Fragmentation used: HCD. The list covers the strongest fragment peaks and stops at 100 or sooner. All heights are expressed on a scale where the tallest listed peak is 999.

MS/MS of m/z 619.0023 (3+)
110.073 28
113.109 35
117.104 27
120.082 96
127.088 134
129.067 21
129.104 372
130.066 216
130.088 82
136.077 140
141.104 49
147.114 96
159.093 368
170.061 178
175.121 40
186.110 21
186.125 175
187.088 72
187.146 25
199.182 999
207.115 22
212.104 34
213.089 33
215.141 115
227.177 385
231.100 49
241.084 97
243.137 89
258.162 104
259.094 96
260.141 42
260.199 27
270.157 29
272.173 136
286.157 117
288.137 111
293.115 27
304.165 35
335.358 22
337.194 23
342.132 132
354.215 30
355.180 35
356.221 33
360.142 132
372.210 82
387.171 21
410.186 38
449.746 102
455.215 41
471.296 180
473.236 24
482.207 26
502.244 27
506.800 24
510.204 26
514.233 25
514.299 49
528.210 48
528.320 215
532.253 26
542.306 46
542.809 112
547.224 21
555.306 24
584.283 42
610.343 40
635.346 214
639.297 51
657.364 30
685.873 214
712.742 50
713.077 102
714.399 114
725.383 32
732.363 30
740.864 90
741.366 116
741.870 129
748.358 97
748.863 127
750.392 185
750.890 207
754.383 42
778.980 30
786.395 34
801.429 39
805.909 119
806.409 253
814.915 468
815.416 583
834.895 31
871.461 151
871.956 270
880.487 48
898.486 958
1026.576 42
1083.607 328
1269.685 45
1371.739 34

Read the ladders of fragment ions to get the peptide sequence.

For the precursor at m/z 619.0023 in charge state 3+, the neutral mass is 1853.985 Da.

The y series goes from the C-terminus, and its starting value is water plus a proton (19.018):
y1 147.114: +128.096 = K
y2 260.199: +113.085 = L/I
y4 471.296: +211.097 = tentatively N + P, order unknown
y5 528.320: +57.024 = G
y6 714.399: +186.079 = W
y7 801.429: +87.030 = S
y8 898.486: +97.057 = P
y9 1026.576: +128.090 = K
y10 1083.607: +57.031 = G
y11 1269.685: +186.078 = W
Going from the last y ion to the whole peptide (MH+): 585.31 = a stretch that the mass alone does not identify

b series, N-terminal residue first, counted from a proton (1.007):
b2 227.177: +226.170 = possibly L/I + L/I
b3 356.221: +129.044 = E

Across the two ladders, b 356.221 to the complement of y 1269.685: 230.09 = tentatively E + T, or M + V, order unknown

That gives <226.170>E<230.09>WGKPSWG<211.097>LK; these steps do not settle the rest. L stands for leucine or isoleucine, which have the same mass.

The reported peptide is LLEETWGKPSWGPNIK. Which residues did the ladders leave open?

Gap 226.170 -> LL (226.168)
Gap 230.09 -> ET (230.090)
Gap 211.097 -> PN (211.096)
The peptide's calculated mass is 1853.968 Da.

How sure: 0.99
Peak annotations: 129.104 [y1-H2O] | 130.088 [y1-NH3] | 147.114 [y1] | 159.093 [Imm-W] | 186.125 [int GK] | 199.182 [a2] | 212.104 [int PN] | 213.089 [int ET-H2O] | 215.141 [int LE-CO] | 227.177 [b2] | 231.100 [int ET] | 241.084 [int EE-H2O] | 243.137 [int LE] | 259.094 [int EE] | 260.141 [int TW-CO] | 260.199 [y2] | 288.137 [int TW] | 342.132 [int EET-H2O] | 356.221 [b3] | 360.142 [int EET] | 449.746 [y8++] | 471.296 [y4] | 528.320 [y5] | 542.306 [y10++] | 635.346 [y11++] | 639.297 [int PSWGPN] | 685.873 [y12++] | 714.399 [y6] | 750.392 [y13++] | 750.890 [y13++ isotope] | 754.383 [b6-H2O] | 801.429 [y7] | 805.909 [y14-H2O++] | 814.915 [y14++] | 815.416 [y14++ isotope] | 871.461 [y15++] | 871.956 [y15++ isotope] | 898.486 [y8] | 1026.576 [y9] | 1083.607 [y10] | 1269.685 [y11]